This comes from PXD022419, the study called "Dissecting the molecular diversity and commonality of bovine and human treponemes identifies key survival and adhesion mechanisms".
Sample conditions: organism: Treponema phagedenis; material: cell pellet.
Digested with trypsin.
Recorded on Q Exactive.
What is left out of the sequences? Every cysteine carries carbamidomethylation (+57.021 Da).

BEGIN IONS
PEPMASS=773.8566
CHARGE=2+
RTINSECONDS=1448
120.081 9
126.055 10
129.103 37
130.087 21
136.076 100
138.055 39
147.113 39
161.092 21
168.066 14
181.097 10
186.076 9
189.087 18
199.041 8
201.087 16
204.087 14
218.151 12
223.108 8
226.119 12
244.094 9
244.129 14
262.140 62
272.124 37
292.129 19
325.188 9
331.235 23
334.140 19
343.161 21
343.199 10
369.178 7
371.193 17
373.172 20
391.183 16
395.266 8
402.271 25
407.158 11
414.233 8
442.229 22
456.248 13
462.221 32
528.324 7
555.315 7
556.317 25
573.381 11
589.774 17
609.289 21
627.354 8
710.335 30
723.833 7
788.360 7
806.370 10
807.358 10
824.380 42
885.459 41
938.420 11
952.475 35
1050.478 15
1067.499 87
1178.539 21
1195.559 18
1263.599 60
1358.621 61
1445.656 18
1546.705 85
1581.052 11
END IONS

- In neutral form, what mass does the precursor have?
  Computed: 1545.699 Da. Method: (m/z − 1.00728) × 2.

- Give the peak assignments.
  y1 +K at 147.11 | y2 +D at 262.14 | y3 +E at 391.18 | y4 +A at 462.22 | y5 +F at 609.29 | y6 +T at 710.34 | y7 +N at 824.38 | y8 +K at 952.48 | y9 +D at 1067.50 | y10 +Q at 1195.56 | y11 +Y at 1358.62 | y12 +S at 1445.66 | b2 +TS at 189.09 | b8 at 938.42 | y1-H2O at 129.10 | y1-NH3 at 130.09 | y2-H2O at 244.13 | y3-H2O at 373.17 | y7-H2O at 806.37 | y7-NH3 at 807.36 | y9-NH3 at 1050.48 | y10-NH3 at 1178.54 | y10-NH3++ at 589.77 | b3-H2O at 334.14 | a2 at 161.09 | precursor at 1546.71 | int AE at 201.09 | int QD at 244.09 | int YQ at 292.13 | int YQD at 407.16 | imm. F at 120.08 | imm. Y at 136.08

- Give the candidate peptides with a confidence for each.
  {"TSYQDKNTFAEDK": "99%"}

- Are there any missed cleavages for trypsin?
  1, C-terminal to K6.

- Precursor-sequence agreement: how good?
  Since the calculated m/z is 773.8546, the error works out to +2.5 ppm.